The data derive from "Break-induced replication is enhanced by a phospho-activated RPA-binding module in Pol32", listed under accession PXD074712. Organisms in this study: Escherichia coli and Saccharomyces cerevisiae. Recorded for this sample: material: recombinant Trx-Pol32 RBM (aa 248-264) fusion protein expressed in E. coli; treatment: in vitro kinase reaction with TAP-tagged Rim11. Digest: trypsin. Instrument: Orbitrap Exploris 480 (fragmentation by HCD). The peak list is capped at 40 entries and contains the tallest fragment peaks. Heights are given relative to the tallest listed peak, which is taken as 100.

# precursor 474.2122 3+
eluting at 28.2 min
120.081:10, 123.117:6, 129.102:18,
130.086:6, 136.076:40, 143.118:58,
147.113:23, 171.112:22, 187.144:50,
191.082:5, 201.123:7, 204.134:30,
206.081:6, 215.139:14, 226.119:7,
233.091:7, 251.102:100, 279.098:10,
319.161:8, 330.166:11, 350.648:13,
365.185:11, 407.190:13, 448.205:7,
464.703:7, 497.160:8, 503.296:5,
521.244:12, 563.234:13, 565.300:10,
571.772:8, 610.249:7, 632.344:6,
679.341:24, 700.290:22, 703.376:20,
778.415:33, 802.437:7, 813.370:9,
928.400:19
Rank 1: DYTLDIHDEN[+0.9840]GK
Estimated confidence: secure, 99%
Formula: C60H89N15O25; Theoretical neutral mass: 1419.6154 Da; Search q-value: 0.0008; Observed mass: 1419.615 Da; Order not shown by the fragments: D1-Y2
Ion assignments:
- y1-H2O, 129.102
- y1-NH3, 130.086
- imm. Y, 136.076
- y1, 147.113
- internal-TL-CO, 187.144
- y2, 204.134
- internal-TL, 215.139
- a2, 251.102
- b2, 279.098
- y3, 319.161
- internal-TLD, 330.166
- y6++, 350.648
- y7++, 407.190
- y4, 448.205
- y8++, 464.703
- internal-HDEN[+0.9840], 497.160
- y9++, 521.244
- y5, 563.234
- y10++, 571.772
- y6, 700.290
- y7, 813.370
- y8, 928.400